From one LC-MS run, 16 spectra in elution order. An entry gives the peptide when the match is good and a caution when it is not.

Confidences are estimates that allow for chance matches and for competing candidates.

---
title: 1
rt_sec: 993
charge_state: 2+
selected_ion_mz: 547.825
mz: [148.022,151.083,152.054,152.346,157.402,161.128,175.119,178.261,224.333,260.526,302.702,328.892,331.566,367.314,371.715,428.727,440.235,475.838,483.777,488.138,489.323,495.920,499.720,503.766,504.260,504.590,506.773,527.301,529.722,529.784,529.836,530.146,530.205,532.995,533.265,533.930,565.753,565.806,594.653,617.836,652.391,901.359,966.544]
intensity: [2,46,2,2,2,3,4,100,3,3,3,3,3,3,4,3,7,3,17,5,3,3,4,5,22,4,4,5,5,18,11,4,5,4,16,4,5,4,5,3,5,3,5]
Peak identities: y1 +R = 175.119 | y3 +HQ = 440.235 | y5 +IV = 652.391 | y8 +SNL = 966.544 | y8++ = 483.777
Candidates, best first:
#1 KSNLIVHQR, probability 0.85
Backbone bonds with an ion: 4 of 8; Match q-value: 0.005

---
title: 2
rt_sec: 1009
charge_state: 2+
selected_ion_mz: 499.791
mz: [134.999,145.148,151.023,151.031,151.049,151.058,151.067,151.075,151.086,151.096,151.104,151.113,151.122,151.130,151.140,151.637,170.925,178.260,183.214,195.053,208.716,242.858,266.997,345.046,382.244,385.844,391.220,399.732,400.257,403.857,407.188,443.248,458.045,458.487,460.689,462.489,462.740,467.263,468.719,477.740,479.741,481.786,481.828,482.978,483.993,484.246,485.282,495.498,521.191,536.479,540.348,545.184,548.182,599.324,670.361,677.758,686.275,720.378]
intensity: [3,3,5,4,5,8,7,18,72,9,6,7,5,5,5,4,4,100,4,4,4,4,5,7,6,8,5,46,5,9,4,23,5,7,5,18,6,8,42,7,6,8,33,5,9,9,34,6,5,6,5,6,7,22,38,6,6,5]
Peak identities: y4 = 485.282 | y5 +N = 599.324 | y6 +A = 670.361 | y7++ +K = 399.732 | y8++ +S = 443.248 | b4 = 400.257 | y7-NH3++ = 391.220 | b4-H2O = 382.244
Candidates, best first:
#1 ISKANPVNR, probability 0.98
Backbone bonds with an ion: 5 of 8; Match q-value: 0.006; Protein's organism: Homo sapiens

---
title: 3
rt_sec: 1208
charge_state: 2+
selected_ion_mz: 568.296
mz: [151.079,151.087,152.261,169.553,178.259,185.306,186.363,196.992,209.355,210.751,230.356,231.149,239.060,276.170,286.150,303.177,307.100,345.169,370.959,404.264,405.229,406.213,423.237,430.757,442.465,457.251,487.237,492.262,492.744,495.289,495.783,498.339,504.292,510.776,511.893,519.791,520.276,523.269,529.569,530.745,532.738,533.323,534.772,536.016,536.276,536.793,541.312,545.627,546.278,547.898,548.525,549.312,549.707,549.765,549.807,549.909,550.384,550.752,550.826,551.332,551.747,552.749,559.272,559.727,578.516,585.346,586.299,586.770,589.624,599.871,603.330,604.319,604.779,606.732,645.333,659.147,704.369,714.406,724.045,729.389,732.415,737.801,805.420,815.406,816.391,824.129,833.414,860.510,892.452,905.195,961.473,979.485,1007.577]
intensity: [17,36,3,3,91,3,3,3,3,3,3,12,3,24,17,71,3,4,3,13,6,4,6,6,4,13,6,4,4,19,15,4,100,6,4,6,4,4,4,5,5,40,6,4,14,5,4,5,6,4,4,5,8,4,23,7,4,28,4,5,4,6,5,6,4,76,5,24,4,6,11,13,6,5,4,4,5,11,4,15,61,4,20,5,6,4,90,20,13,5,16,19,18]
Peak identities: y2 +QR = 303.177 | y6 = 729.389 | y7 +Y = 892.452 | y8 +S = 979.485 | b5 = 603.330 | b6 +T = 704.369 | b7 +E = 833.414 | b8 +Q = 961.473 | y2-NH3 = 286.150 | b5-NH3 = 586.299 | b7-H2O = 815.406 | b7-NH3 = 816.391 | a7 = 805.420
Candidates, best first:
#1 RSYPVTEQR, probability 0.99
Backbone bonds with an ion: 7 of 8; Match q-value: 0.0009; Protein's organism: Homo sapiens

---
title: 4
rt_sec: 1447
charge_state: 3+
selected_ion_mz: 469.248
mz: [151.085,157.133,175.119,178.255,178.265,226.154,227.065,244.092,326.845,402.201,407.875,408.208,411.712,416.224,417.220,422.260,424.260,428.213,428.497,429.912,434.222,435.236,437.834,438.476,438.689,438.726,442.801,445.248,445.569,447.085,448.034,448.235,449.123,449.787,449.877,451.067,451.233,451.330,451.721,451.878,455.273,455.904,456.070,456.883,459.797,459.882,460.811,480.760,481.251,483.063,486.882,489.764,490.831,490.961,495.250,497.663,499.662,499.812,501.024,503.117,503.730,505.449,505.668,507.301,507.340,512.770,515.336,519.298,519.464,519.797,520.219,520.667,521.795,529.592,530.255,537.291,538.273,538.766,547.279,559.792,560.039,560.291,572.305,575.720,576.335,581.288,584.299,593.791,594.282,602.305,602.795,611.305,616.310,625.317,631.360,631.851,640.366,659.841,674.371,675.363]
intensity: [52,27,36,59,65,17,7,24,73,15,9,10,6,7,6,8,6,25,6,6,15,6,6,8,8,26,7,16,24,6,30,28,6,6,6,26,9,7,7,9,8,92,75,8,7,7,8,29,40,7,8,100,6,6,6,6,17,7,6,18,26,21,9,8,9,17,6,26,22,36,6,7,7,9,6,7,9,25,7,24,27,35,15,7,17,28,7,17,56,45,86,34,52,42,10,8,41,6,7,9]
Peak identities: y1 +R = 175.119 | y6++ = 416.224 | y7++ +F = 489.764 | y8++ +D = 547.279 | y9++ +Q = 611.305 | y9+++ = 407.875 | y10+++ +L = 445.569 | b4 = 428.213 | b10++ = 616.310 | y7-H2O++ = 480.760 | y7-NH3++ = 481.251 | y8-H2O++ = 538.273 | y8-NH3++ = 538.766 | y9-H2O++ = 602.305 | y9-NH3++ = 602.795 | a2 = 157.133 | y9+++ M+1 = 408.208
Candidates, best first:
#1 ALQDFRSRQER, probability 0.99
Backbone bonds with an ion: 6 of 10; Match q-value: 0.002; Protein's organism: Homo sapiens

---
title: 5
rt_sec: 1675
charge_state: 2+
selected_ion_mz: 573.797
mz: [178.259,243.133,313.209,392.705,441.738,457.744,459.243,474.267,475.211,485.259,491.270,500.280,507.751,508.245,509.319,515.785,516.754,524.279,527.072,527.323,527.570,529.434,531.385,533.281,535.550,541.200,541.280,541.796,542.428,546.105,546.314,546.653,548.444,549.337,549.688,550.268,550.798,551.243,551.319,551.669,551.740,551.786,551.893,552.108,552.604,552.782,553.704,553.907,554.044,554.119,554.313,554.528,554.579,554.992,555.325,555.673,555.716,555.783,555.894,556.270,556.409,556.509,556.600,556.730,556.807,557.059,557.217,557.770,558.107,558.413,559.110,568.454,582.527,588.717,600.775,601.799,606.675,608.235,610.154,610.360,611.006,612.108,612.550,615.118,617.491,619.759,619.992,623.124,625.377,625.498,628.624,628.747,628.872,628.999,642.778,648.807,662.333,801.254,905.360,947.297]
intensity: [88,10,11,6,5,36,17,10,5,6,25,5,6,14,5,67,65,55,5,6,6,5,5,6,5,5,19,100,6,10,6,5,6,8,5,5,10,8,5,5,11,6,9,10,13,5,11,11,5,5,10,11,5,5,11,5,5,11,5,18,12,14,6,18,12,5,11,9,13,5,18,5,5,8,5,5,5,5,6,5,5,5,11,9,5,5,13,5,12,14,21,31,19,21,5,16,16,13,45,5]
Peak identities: none made
Candidates, best first: none found

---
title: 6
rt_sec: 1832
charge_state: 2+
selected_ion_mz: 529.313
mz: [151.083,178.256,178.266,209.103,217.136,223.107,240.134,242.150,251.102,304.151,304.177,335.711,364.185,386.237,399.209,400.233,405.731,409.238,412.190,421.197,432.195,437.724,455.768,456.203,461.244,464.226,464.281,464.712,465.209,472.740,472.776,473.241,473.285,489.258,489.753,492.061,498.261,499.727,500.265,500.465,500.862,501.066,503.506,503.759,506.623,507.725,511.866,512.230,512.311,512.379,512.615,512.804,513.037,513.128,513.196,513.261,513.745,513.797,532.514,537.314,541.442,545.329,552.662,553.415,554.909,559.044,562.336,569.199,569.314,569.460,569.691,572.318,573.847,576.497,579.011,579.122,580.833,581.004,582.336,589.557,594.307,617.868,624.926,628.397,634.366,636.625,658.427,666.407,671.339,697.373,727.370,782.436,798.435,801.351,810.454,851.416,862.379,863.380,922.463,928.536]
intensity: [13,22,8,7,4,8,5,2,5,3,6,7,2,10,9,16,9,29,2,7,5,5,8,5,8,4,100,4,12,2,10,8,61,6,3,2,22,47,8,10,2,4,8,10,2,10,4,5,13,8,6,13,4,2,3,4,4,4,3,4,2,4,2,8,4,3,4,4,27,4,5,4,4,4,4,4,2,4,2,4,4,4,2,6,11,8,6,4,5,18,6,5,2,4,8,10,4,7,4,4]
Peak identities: none made
Candidates, best first: not identified

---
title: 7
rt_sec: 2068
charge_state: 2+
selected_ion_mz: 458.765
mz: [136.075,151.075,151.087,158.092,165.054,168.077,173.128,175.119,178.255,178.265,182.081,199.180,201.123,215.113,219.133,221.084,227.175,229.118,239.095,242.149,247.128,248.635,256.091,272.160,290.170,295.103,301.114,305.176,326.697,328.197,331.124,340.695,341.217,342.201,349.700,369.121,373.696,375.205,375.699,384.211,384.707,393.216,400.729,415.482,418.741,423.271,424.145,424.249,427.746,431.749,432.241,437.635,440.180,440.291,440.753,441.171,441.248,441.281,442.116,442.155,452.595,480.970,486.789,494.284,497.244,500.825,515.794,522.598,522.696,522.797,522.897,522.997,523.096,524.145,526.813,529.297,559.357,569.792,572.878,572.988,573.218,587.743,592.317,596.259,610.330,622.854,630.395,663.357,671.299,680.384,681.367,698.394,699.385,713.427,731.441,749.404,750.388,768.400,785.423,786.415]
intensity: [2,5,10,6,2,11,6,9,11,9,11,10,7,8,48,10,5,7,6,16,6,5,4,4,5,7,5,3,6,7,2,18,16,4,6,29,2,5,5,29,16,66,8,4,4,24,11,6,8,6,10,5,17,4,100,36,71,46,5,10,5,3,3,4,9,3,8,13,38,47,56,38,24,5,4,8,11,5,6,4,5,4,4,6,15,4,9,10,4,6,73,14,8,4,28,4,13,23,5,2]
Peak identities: y2 +SL = 219.133 | y3 +A = 290.170 | y5 +RL = 559.357 | y6 +A = 630.395 | y7 +T = 731.441 | b7 = 698.394 | b7++ = 349.700 | b8 +S = 785.423 | b8++ = 393.216 | y2-H2O = 201.123 | y3-H2O = 272.160 | y7-H2O = 713.427 | b2-H2O = 168.077 | b5-NH3 = 497.244 | b5-H2O++ = 248.635 | b6-NH3 = 610.330 | b6-H2O++ = 305.176 | b7-H2O = 680.384 | b7-NH3 = 681.367 | b7-H2O++ = 340.695 | b8-NH3 = 768.400 | b8-H2O++ = 384.211 | b8-NH3++ = 384.707 | a2 = 158.092
Candidates, best first:
#1 QGTARLASL, probability 0.98
Backbone bonds with an ion: 6 of 8; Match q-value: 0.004; Protein's organism: Homo sapiens

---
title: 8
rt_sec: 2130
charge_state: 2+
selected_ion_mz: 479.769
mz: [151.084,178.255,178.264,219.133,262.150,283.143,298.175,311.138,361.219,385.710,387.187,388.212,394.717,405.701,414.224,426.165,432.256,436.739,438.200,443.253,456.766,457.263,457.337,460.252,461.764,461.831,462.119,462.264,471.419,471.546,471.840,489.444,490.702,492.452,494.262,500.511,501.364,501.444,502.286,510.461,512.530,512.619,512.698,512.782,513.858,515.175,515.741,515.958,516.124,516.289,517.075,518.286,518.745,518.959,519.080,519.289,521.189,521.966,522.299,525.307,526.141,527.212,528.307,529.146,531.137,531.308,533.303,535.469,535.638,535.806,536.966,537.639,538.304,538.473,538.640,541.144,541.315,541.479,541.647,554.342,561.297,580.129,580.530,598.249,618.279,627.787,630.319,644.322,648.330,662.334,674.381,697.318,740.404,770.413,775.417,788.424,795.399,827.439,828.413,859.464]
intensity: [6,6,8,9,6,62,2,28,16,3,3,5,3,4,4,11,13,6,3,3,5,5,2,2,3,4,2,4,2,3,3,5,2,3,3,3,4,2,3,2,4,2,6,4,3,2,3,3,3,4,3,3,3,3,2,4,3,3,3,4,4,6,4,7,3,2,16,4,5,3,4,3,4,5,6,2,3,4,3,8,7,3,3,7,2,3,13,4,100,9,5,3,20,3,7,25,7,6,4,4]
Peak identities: y2 +SL = 219.133 | y5 +RGE = 561.297 | y6 +L = 674.381 | y7 +N = 788.424 | y7++ = 394.717 | y8 +A = 859.464 | b5 = 554.342 | b7 +GE = 740.404 | b8 +S = 827.439 | b8++ = 414.224 | y4-H2O = 387.187 | y7-H2O = 770.413 | y7-H2O++ = 385.710
Candidates, best first:
#1 VANLRGESL, probability 0.99
Backbone bonds with an ion: 7 of 8; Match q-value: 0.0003; Protein's organism: Homo sapiens
Probable co-eluting peptide: YFDTAVSR/2 at m/z 479.73, with y2 = 262.150 | b2 = 311.138 | y3 = 361.219 | b3 = 426.165 | y4 = 432.256 | b4 = 527.212 | y5 = 533.303 | b5 = 598.249 | y6 = 648.330 | b6 = 697.318 | y7 = 795.399

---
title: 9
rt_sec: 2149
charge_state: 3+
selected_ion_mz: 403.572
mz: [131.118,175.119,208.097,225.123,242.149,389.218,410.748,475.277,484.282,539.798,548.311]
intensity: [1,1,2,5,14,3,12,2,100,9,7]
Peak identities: y1 +R = 175.119 | y7++ = 410.748 | y8++ +F = 484.282 | y9++ +Q = 548.311 | b2 +LQ = 242.149 | b3 +F = 389.218 | y9-NH3++ = 539.798 | b2-NH3 = 225.123
Candidates, best first:
#1 LQFPVGRVHR, probability 0.90
Backbone bonds with an ion: 4 of 9; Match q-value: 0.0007

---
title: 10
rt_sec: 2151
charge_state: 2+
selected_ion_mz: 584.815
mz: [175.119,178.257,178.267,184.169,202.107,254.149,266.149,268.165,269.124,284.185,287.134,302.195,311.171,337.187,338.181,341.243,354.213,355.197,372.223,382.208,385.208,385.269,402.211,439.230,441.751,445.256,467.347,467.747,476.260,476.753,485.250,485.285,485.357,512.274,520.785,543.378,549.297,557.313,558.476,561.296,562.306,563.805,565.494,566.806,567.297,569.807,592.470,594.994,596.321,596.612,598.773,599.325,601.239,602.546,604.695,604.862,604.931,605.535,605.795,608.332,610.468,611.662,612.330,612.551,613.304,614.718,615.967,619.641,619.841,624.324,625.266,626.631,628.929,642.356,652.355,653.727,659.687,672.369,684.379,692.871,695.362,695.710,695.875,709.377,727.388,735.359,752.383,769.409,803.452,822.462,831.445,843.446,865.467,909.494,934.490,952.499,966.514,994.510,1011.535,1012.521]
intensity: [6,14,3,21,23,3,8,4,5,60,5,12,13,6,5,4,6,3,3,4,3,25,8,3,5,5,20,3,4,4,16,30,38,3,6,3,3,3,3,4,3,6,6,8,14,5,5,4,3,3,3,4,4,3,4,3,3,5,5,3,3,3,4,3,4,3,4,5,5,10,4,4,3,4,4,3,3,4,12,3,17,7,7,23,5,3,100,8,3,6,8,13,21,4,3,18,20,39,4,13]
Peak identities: y1 +R = 175.119 | y2 +Y = 338.181 | y3 +F = 485.250 | y6 +GAR = 769.409 | y6++ = 385.208 | y7++ +L = 441.751 | y9++ +AS = 520.785 | y10++ +G = 549.297 | b4 = 287.134 | b8 = 684.379 | b9 +F = 831.445 | b10 +Y = 994.510 | y4-NH3 = 624.324 | y5-NH3 = 695.362 | y6-NH3 = 752.383 | y7-NH3 = 865.467 | y8-NH3 = 952.499 | y8-H2O++ = 476.260 | y8-NH3++ = 476.753 | y9-NH3++ = 512.274 | b4-H2O = 269.124 | b5-H2O = 382.208 | b6-H2O = 439.230 | a9 = 803.452 | a10 = 966.514
Candidates, best first:
#1 AGASLGARFYR, probability 0.99
Backbone bonds with an ion: 7 of 10; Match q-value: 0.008; Protein's organism: Homo sapiens

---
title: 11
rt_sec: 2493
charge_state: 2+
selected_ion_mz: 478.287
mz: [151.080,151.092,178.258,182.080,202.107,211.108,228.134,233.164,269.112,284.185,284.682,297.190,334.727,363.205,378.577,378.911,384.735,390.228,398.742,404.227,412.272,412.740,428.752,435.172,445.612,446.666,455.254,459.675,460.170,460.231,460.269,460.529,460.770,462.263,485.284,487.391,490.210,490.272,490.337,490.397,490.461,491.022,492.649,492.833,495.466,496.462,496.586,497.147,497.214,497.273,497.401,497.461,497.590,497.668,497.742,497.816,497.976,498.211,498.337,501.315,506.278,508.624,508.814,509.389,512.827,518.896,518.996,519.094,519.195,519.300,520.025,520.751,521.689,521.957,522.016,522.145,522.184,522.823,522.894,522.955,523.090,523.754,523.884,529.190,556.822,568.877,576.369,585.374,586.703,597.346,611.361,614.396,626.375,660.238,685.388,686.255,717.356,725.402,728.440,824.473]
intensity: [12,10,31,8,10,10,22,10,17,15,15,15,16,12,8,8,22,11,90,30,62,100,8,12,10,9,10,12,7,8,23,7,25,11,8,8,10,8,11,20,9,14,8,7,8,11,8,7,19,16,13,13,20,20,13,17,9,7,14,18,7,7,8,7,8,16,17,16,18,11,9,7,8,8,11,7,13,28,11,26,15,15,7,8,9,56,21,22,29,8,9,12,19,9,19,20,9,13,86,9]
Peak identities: y4 = 501.315 | y5 +I = 614.396 | y6 +N = 728.440 | y7++ +Q = 428.752 | b2 +VQ = 228.134 | b5 +NIR = 611.361 | b6 +N = 725.402 | b6++ = 363.205 | b7 +V = 824.473 | b7++ = 412.740 | b2-NH3 = 211.108 | b7-NH3++ = 404.227
Candidates, best first:
#1 VQNIRNVL, probability 0.99
Backbone bonds with an ion: 7 of 7; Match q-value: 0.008

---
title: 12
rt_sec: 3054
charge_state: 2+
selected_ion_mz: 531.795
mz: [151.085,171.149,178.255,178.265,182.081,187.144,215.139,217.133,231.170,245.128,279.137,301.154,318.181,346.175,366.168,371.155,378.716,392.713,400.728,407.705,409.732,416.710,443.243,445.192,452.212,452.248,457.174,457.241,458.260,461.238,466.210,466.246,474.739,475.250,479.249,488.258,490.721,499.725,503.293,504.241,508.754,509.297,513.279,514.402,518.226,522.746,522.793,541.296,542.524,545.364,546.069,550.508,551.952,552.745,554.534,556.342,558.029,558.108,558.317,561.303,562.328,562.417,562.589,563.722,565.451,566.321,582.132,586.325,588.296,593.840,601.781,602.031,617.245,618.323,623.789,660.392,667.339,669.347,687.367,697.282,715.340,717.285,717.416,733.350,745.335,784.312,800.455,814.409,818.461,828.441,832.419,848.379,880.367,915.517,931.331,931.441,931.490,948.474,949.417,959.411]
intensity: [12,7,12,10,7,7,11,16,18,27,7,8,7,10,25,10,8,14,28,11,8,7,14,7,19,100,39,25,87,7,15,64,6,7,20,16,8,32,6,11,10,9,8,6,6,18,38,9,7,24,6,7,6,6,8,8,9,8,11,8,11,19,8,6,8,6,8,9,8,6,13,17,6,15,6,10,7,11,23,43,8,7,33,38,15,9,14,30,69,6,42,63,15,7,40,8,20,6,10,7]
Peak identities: y2 +VL = 231.170 | y5 +SKV = 545.364 | y6 +D = 660.392 | y7 +G = 717.416 | y8 +T = 818.461 | y8++ = 409.732 | y9 +P = 915.517 | y9++ = 458.260 | b2 +FP = 245.128 | b3 +T = 346.175 | b5 +GD = 518.226 | b7 +SK = 733.350 | b8 +V = 832.419 | b8++ = 416.710 | b9 +V = 931.490 | b9++ = 466.246 | y8-H2O = 800.455 | y8-H2O++ = 400.728 | b7-H2O = 715.340 | b8-H2O = 814.409 | b8-H2O++ = 407.705 | b9-H2O++ = 457.241 | a2 = 217.133 | a3 = 318.181 | precursor-H2O++ = 522.793 | int(PTGD) = 371.155
Candidates, best first:
#1 FPTGDSKVVL, probability 0.99
Backbone bonds with an ion: 8 of 9; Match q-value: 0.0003; Protein's organism: Homo sapiens

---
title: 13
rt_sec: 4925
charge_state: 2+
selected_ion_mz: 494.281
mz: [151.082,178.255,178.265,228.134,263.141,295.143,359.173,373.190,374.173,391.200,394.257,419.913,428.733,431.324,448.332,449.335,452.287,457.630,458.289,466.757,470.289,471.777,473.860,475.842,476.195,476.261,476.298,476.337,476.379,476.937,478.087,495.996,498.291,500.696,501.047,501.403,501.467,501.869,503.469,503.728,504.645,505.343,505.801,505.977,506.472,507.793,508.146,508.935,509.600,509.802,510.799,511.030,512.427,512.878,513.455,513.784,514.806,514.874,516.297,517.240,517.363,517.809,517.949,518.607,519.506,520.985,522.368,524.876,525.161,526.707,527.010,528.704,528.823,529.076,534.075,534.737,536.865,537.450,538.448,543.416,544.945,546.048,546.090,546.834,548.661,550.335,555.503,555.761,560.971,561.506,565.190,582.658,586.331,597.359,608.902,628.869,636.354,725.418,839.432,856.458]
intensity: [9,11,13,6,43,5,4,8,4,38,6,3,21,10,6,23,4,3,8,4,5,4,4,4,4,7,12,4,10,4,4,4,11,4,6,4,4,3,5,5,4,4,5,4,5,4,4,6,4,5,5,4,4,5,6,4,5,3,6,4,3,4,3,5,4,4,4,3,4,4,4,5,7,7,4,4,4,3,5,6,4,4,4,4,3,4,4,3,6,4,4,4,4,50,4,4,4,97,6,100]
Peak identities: y2 +ML = 263.141 | y3 +Q = 391.200 | b5 = 498.291 | b6 +V = 597.359 | b7 +Q = 725.418 | b8 +M = 856.458 | y3-H2O = 373.190 | y3-NH3 = 374.173 | y5-NH3 = 586.331 | b8-NH3 = 839.432 | int(VQ) = 228.134 | int(VQM) = 359.173
Candidates, best first:
#1 LPSSIVQML, probability 0.75

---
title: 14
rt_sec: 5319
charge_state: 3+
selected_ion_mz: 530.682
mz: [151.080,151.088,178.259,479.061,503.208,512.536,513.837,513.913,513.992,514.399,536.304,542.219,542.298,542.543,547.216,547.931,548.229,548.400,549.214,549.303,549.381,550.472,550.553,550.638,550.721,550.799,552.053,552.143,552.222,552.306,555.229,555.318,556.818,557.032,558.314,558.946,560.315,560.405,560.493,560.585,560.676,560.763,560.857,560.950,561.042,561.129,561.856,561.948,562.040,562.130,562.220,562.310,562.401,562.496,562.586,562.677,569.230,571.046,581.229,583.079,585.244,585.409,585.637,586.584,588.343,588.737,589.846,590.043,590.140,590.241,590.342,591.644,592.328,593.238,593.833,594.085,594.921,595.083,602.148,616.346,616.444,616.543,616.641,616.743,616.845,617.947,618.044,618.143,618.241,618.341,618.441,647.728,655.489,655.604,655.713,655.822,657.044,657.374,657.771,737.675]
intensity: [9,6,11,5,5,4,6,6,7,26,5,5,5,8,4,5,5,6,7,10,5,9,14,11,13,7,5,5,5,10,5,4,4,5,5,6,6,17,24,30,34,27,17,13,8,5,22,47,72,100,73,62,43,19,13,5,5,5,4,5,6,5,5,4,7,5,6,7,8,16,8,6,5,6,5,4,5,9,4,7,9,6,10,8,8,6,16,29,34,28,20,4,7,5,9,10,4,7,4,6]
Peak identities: none made
Candidates, best first: unknown

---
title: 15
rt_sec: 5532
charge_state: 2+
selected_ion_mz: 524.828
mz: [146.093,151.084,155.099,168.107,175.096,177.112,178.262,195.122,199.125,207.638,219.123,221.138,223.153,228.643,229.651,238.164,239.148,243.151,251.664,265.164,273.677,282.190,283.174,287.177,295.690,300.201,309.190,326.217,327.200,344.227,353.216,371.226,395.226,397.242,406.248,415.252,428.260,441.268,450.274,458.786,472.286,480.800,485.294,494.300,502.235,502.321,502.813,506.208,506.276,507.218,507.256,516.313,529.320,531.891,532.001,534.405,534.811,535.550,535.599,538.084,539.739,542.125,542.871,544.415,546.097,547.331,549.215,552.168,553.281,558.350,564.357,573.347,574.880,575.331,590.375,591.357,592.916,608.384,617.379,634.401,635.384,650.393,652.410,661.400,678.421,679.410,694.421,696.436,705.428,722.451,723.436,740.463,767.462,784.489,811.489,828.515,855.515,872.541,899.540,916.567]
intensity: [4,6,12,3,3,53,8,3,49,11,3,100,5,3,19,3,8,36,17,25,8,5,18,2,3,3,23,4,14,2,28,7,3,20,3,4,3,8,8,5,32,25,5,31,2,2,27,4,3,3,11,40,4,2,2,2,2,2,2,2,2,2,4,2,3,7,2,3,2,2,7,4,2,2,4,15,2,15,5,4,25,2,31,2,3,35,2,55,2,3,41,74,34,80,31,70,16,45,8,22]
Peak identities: none made
Candidates, best first: unassigned

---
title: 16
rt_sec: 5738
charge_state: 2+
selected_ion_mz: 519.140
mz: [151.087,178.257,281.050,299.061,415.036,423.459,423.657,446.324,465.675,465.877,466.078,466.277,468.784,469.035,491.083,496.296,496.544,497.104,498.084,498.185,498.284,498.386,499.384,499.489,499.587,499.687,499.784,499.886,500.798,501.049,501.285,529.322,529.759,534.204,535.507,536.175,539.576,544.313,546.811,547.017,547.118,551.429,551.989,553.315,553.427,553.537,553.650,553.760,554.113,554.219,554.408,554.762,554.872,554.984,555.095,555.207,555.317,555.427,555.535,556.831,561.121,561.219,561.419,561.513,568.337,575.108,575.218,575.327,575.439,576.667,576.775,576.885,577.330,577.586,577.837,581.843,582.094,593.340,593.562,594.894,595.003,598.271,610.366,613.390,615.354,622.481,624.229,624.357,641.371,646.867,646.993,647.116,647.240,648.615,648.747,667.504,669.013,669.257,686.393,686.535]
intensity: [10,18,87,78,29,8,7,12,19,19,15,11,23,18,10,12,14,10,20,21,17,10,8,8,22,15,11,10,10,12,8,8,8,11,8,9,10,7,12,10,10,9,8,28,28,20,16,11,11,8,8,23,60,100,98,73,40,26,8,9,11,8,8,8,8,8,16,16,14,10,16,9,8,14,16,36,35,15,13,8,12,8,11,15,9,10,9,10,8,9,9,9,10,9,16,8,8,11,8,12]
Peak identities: none made
Candidates, best first: no peptide assigned

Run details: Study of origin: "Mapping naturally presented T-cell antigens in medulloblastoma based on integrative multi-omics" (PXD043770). Organism of origin: Homo sapiens. Tissue lysed in CHAPS buffer; HLA-I (W6/32) and HLA-II (Tü39/L243) immunoaffinity purification, TFA elution, ultrafiltration; some ZipTip C18 desalted, others direct injection; label-free DDA on Orbitrap Fusion Lumos. Conditions of this sample: material: brain tumor tissue; clinical group: medulloblastoma; extract: HLA class I immunoprecipitation (W6/32). The spectra come from peptides that were not subjected to protease digestion. Note that the data were acquired on Orbitrap Fusion Lumos with CID fragmentation.